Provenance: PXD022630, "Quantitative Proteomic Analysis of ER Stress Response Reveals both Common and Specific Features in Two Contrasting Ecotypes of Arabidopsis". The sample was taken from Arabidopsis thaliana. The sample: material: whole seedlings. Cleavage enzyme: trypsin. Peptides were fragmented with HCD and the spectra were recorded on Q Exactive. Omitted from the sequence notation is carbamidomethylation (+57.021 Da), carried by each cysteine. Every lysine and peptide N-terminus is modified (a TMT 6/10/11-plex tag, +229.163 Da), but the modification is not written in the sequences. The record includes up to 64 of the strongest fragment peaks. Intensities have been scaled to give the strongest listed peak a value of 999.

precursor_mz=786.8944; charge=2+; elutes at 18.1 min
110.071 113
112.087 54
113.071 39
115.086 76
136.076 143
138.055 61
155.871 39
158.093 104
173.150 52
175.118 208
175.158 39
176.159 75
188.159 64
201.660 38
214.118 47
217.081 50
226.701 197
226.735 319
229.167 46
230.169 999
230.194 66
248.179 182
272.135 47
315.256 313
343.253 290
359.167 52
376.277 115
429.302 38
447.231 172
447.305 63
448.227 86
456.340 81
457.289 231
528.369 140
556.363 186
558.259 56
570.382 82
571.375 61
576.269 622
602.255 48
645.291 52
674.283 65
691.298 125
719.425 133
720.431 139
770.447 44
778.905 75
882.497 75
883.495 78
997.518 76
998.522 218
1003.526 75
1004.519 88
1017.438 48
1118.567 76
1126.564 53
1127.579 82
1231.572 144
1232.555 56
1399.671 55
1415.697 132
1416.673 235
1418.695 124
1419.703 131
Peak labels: 175.118 [y1] | 447.231 [y5] | 576.269 [y6] | 691.298 [y7] | 1017.438 [y9] | 343.253 [b1] | 457.289 [b2] | 556.363 [b3] | 719.425 [b4] | 882.497 [b5] | 997.518 [b6] | 1126.564 [b7] | 158.093 [y1-NH3] | 272.135 [y3-NH3] | 359.167 [y4-NH3] | 558.259 [y6-H2O] | 674.283 [y7-NH3] | 315.256 [a1] | 429.302 [a2] | 528.369 [a3] | 112.087 [imm R-NH3] | 136.076 [imm Y] | 230.169 [intact tag] | 448.227 [y5 13C] | 883.495 [b5 13C]
Plausible peptides:
1. INVYYN(deam)EASGGR, confident, 99%
PTMs: deamidation on N6; Molecular formula: C66[13C]4H106N17[15N]O23; Theoretical neutral mass: 1571.7783 Da; Precursor error: -2.6 ppm; Backbone bonds with an ion: 8 of 11; Neutral mass: 1571.774 Da; Residues the ladder does not order: A8-G11